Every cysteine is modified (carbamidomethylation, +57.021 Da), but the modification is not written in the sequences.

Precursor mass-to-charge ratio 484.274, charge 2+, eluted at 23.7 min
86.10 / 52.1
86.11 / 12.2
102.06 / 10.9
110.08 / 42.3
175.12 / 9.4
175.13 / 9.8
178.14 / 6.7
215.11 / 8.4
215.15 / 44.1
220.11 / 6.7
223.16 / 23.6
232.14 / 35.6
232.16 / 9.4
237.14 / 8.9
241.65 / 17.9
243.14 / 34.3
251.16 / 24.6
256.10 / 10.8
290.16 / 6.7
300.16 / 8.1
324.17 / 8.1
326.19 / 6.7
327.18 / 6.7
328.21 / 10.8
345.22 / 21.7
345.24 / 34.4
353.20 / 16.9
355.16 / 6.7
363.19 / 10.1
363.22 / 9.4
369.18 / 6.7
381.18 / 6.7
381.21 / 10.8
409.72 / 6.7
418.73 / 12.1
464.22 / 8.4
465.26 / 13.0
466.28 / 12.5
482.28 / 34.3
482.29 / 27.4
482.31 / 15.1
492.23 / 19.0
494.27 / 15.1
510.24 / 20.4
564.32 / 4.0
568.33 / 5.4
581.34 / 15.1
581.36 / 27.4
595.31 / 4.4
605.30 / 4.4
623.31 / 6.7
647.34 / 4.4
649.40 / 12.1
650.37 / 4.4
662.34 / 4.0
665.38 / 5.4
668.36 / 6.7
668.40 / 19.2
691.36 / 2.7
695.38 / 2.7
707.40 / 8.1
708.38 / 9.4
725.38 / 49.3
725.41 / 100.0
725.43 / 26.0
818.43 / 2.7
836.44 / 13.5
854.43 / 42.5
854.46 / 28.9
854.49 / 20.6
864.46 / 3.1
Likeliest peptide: LEGSVHLGR, near certain, 99%
Elemental formula: C41H70N14O13; Theoretical neutral mass: 966.5247 Da; Intensity explained: 39%; Backbone bonds with an ion: 8 of 8; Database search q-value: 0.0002; Precursor neutral mass: 966.533 Da; Stretches of unproven order: none
Identified fragments:
175.12: y1
215.11: y2-NH3
232.14: y2
241.65: y4²⁺
243.14: b2
300.16: b3
326.19: y6-NH3²⁺
328.21: y3-NH3
345.22: y3
369.18: b4-H2O
418.73: y8-H2O²⁺
465.26: y4-NH3
482.28: y4
564.32: y5-NH3
581.36: y5
605.30: b6-H2O
623.31: b6
650.37: y6-H2O
668.40: y6
707.40: y7-H2O
708.38: y7-NH3
725.41: y7
836.44: y8-H2O
854.46: y8

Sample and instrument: Sample details: organism: Helicobacter pylori. Digested with trypsin.